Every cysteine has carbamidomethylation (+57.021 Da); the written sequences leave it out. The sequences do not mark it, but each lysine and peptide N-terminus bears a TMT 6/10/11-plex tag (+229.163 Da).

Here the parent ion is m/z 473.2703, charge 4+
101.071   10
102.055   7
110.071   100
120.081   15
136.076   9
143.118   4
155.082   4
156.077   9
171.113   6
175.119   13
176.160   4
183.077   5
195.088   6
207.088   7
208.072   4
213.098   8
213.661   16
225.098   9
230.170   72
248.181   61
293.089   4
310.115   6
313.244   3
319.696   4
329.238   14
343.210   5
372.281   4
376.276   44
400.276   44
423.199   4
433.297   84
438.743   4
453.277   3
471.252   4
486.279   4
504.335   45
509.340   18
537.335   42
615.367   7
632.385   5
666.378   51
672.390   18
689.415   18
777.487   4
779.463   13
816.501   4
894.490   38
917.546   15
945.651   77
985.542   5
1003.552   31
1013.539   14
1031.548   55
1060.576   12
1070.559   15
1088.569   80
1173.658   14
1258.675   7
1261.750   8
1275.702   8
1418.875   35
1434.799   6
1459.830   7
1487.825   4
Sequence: VAHEIN(deam)HGIGQAGK
P(correct): 0.99
Mods: deamidation on N6
Molecular formula: C77[13C]8H138N22[15N]2O24
Precursor mass error: -0.2 ppm
Bonds covered: 13 of 13
Source protein: Suprabasin (SBSN, Q6UWP8)
Organism: Homo sapiens
Residues the ladder does not order: none
Fragment matches: imm H (110.07), y2 (433.30), b8 (1088.57), tag ion (230.17), b7 (1031.55), b4 (666.38), y3 (504.34), b2 (400.28), y1 (376.28), b3 (537.34), b6 (894.49), a7 (1003.55), y5-NH3 (672.39), a3 (509.34), y5 (689.42), b8-H2O (1070.56), b7-H2O (1013.54), b1 (329.24), b5 (779.46), a8 (1060.58), imm Q (101.07), y4-NH3 (615.37), imm E (102.06), b10 (1258.68), int HG (195.09), int GI (171.11), int N(deam)HG (310.12), a2 (372.28), int GI-CO (143.12), int IN(deam)HG (423.20), b6-H2O++ (438.74)

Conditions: Organism of origin: Homo sapiens. Conditions of this sample: material: esophageal biopsy; multiplexed: Barrett's esophagus, paired adjacent normal and non-Barrett's control biopsies. The digesting enzyme was trypsin. Mass spectrometer: Q Exactive HF-X. Fragment peaks have been charge-reduced to 1+ wherever their charge could be determined.